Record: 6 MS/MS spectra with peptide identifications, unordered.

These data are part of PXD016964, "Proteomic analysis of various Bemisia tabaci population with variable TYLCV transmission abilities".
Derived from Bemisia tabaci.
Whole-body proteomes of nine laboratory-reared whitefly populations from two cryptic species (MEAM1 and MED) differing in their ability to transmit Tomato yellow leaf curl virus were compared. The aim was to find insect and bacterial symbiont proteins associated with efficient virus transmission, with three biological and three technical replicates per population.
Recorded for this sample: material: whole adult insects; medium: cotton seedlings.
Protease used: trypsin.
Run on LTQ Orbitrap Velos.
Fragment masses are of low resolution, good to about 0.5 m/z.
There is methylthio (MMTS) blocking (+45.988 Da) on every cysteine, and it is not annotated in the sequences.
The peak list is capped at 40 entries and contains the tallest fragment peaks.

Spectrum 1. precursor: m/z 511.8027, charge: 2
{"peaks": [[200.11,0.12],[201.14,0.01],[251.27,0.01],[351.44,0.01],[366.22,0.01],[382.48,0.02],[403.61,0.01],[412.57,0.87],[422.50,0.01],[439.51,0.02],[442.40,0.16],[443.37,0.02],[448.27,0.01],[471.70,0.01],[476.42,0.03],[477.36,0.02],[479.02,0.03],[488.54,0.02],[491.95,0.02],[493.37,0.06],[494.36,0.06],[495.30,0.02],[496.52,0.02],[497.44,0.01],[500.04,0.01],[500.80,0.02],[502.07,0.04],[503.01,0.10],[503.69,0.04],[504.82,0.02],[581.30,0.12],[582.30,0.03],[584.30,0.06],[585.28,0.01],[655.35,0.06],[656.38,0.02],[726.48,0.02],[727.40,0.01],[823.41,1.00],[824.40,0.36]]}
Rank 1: AKPAAAAPPTK
Certainty: 99%
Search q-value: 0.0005
Assignments: 823.41 y9 | 412.57 y9++ | 824.40 y9 isotope | 442.40 y4 | 581.30 b7 | 200.11 b2 | 503.01 parent-H2O++ | 493.37 b6-NH3 | 655.35 y7 | 584.30 y6 | 582.30 b7 isotope | 476.42 y10++ | 726.48 y8 | 656.38 y7 isotope | 443.37 y4 isotope | 585.28 y6 isotope

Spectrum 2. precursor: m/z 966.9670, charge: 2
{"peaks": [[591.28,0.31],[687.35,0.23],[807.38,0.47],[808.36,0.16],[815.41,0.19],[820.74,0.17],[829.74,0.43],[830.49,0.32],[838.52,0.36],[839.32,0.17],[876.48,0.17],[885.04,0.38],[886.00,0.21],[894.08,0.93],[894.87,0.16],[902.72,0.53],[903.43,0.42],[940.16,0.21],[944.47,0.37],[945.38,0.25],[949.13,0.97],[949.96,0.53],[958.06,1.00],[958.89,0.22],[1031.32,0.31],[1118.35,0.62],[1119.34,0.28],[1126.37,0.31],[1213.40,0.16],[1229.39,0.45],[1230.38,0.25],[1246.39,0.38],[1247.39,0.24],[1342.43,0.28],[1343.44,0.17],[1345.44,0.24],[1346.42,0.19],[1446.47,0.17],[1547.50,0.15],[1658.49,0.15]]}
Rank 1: KEQTTVQSSHSESTQQK
Certainty: 99%
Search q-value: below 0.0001
Assignments: 958.06 parent-H2O++ | 894.08 b16++ or y16-H2O++ | 1118.35 y10 | 902.72 y16++ | 807.38 y7 | 1246.39 y11 | 944.47 y8 | 838.52 y15++ | 1126.37 b10 | 1031.32 y9 | 591.28 y5 | 1342.43 b12 | 1119.34 y10 isotope | 945.38 y8 isotope | 1247.39 y11 isotope | 1345.44 y12 | 687.35 b6 | 815.41 b7 | 1346.42 y12 isotope | 1446.47 y13 | 1343.44 b12 isotope | 1213.40 b11 | 808.36 y7 isotope | 1547.50 y14 | 1658.49 b15

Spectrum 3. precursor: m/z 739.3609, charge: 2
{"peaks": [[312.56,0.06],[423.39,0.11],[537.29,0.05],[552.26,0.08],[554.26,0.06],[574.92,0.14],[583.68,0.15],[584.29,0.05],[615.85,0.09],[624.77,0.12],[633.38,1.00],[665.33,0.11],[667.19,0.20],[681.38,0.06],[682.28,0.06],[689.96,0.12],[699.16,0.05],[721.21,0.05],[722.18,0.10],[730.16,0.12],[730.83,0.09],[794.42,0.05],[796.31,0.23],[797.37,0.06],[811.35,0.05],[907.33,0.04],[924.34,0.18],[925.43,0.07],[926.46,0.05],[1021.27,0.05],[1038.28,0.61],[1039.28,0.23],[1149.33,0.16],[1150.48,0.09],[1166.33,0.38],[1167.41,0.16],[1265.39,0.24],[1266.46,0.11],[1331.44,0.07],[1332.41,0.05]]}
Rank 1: VLVQNQEDEFEK
Certainty: 99%
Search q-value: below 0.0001
Assignments: 633.38 y10++ | 1038.28 y8 | 1166.33 y9 | 1265.39 y10 | 796.31 y6 | 1039.28 y8 isotope | 667.19 y5 | 924.34 y7 | 1149.33 y9-NH3 | 1167.41 y9 isotope | 583.68 y9++ | 574.92 y9-H2O++ | 730.16 parent-H2O++ | 689.96 y11++ | 423.39 y3 or b4-NH3 | 1266.46 y10 isotope | 665.33 b6-NH3 | 1150.48 y9-NH3 isotope | 552.26 y4 | 925.43 y7 isotope | 1331.44 b11 | 797.37 y6 isotope | 554.26 b5 | 1021.27 y8-NH3 | 794.42 b7-NH3 | 811.35 b7 | 1332.41 b11 isotope | 537.29 b5-NH3 | 907.33 y7-NH3

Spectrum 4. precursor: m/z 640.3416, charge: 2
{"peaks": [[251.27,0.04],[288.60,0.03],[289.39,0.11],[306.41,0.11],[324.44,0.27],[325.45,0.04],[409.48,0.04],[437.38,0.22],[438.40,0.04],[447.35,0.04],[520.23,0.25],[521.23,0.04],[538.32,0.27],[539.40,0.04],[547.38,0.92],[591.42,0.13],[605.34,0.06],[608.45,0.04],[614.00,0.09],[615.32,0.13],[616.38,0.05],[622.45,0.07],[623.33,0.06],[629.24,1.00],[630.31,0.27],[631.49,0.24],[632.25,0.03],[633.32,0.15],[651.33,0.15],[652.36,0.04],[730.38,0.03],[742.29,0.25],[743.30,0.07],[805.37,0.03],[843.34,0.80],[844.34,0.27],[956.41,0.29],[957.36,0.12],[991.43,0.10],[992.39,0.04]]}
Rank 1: SVHITIPQDNR
Certainty: 99%
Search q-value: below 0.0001
Assignments: 629.24 y5 | 547.38 y9++ | 843.34 y7 | 956.41 y8 | 538.32 b5 | 844.34 y7 isotope | 630.31 y5 isotope | 520.23 b5-H2O | 742.29 y6 | 437.38 b4 | 651.33 b6 | 633.32 b6-H2O | 957.36 y8 isotope | 289.39 y2 | 991.43 b9 | 743.30 y6 isotope | 521.23 b5-H2O isotope | 992.39 b9 isotope | 652.36 b6 isotope | 438.40 b4 isotope | 539.40 b5 isotope | 730.38 b7-H2O

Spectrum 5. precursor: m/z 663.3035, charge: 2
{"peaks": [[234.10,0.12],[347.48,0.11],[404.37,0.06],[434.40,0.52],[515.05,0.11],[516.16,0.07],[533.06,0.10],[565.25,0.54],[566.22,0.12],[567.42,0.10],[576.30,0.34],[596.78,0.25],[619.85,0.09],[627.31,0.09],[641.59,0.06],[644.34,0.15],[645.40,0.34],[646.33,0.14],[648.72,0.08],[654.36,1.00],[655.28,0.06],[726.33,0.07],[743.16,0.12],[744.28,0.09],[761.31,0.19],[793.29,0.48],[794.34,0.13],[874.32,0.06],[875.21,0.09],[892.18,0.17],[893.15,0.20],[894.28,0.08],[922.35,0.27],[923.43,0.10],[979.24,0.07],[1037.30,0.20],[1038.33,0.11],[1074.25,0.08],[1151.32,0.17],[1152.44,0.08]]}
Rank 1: SSNDEEVMSLSK
Certainty: 90%
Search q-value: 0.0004
Assignments: 654.36 parent-H2O++ | 565.25 y5 | 434.40 y4 | 793.29 y7 | 576.30 y10++ | 922.35 y8 | 1037.30 y9 | 761.31 b7 | 892.18 b8 | 1151.32 y10 | 794.34 y7 isotope | 566.22 y5 isotope | 743.16 b7-H2O | 234.10 y2 | 515.05 b5-H2O | 1038.33 y9 isotope | 533.06 b5 | 923.43 y8 isotope | 875.21 b8-NH3 | 619.85 y11++ | 1152.44 y10 isotope | 1074.25 b10-H2O | 979.24 b9 | 874.32 b8-H2O

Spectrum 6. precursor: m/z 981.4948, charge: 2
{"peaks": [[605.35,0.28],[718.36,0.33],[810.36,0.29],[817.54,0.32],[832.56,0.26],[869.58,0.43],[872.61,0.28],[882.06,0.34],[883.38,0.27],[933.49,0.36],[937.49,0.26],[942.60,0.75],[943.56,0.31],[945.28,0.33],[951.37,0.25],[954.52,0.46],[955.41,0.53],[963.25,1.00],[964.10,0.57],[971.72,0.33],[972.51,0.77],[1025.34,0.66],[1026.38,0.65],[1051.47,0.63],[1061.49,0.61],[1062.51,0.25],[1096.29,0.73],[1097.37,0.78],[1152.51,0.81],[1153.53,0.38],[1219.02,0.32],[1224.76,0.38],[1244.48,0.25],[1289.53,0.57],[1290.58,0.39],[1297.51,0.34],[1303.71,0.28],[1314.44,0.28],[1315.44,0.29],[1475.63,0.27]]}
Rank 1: LSGGGDWHTAYVLLYGPR
Certainty: 90%
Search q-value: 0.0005
Assignments: 1152.51 y10 | 972.51 parent-H2O++ | 1051.47 y9 | 1289.53 y11 | 1290.58 y11 isotope | 1153.53 y10 isotope | 718.36 y6 | 817.54 y7 | 810.36 b8 | 872.61 y16-H2O++ | 605.35 y5 | 1475.63 y12 | 883.38 a9 | 1244.48 b12